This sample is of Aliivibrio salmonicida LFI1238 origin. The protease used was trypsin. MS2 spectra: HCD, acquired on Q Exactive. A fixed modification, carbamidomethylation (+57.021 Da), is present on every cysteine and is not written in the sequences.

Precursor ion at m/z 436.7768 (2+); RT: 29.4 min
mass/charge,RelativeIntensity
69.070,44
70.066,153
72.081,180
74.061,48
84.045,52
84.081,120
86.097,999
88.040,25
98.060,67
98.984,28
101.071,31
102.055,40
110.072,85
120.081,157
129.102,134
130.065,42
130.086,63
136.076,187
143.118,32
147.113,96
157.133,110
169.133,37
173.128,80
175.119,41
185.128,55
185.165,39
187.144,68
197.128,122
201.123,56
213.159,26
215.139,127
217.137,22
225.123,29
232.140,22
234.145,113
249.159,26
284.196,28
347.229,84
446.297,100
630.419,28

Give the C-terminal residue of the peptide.
Lysine, symbol K.

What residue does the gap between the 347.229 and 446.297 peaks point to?
A difference of 99.068 is observed; it matches valine (V), residue mass 99.068.

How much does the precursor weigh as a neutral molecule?
Computed: 871.539 Da. Method: (m/z − 1.00728) × 2.

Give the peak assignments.
72.081 imm. V, 84.045 imm. E-H2O, 84.081 imm. K-NH3, 86.097 imm. L/I, 102.055 a1, 129.102 y1-H2O, 130.086 y1-NH3, 147.113 y1, 157.133 int. LA-CO, 173.128 int. LS-CO, 185.128 int. LA, 185.165 int. IV-CO, 201.123 int. LS, 213.159 int. IV, 215.139 a2, 225.123 b2-H2O, 234.145 y2, 284.196 int. AIV, 347.229 y3, 446.297 y4, 630.419 y6

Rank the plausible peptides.
1. ELAIVLSK: 99%

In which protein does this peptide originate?
Tol-Pal system protein TolB (tolB, B6EGK3), residues 277 to 284.